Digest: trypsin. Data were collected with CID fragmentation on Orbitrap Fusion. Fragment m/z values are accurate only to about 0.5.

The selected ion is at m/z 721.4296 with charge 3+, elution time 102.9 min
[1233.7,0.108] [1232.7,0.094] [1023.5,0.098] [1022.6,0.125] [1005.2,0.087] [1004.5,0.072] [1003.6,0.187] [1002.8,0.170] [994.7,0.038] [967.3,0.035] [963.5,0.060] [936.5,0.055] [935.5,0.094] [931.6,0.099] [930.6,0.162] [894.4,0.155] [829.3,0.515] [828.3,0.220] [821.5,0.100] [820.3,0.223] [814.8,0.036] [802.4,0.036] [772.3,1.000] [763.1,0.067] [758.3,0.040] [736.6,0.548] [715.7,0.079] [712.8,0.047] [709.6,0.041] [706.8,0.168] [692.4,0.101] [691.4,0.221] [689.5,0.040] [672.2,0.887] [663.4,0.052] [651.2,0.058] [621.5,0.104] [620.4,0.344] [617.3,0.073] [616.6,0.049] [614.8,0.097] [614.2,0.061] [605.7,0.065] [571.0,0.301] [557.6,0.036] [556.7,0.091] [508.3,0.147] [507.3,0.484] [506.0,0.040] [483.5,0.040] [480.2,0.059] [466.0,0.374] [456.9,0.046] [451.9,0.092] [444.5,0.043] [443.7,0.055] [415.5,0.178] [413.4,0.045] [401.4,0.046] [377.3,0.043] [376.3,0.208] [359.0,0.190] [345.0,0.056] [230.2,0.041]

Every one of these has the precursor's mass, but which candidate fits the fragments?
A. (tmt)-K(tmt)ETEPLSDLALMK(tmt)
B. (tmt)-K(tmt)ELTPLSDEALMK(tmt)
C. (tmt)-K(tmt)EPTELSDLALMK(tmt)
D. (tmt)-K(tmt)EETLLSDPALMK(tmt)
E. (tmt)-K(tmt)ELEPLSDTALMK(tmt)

Answer: B
b and y ions that find a matching peak: 9 for A, 21 for B, 9 for C, 10 for D and 13 for E.

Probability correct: 0.99
Labelled peaks:
359.0  b2(2+) or y1-NH3
376.3  y1
377.3  y1 isotope
415.5  b3(2+)
466.0  b4(2+)
507.3  y2
508.3  y2 isotope
571.0  b6(2+)
614.8  b7(2+)
620.4  y3
621.5  y3 isotope
672.2  b8(2+)
691.4  y4
692.4  y4 isotope
736.6  b9(2+)
772.3  b10(2+)
802.4  y5-H2O
820.3  y5
821.5  y5 isotope
828.3  b11(2+)
829.3  b3
894.4  b12(2+)
930.6  b4
931.6  b4 isotope
935.5  y6
936.5  y6 isotope
1022.6  y7
1023.5  y7 isotope
1232.7  y9